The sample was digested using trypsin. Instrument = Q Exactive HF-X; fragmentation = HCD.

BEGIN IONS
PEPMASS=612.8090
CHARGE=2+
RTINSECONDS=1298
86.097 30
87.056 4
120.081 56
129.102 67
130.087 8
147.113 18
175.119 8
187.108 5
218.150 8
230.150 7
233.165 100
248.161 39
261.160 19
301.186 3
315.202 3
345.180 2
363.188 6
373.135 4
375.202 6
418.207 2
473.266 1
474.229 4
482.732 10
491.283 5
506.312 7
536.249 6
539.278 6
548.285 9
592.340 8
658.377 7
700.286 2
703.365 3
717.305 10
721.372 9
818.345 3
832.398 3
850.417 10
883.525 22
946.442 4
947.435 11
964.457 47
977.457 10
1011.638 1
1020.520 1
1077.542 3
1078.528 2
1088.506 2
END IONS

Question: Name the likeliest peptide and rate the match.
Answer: FINEETKDTK (99%)

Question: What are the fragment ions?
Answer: a2 = 233.17; y1-18 = 129.10; imm. F = 120.08; y8 = 964.46; y2 = 248.16; imm. L/I = 86.10; b2 = 261.16; y1 = 147.11; y8-17 = 947.44; b8 = 977.46; y7 = 850.42; b6-17 = 717.31; y8^2 = 482.73; y6 = 721.37; y1-17 = 130.09; y2-18 = 230.15; y9^2 = 539.28; y3 = 363.19; b3 = 375.20; y4 = 491.28; imm. N = 87.06; y8-18 = 946.44; int. NEE = 373.14; y9 = 1077.54; y6-18 = 703.37; y7-18 = 832.40; y3-18 = 345.18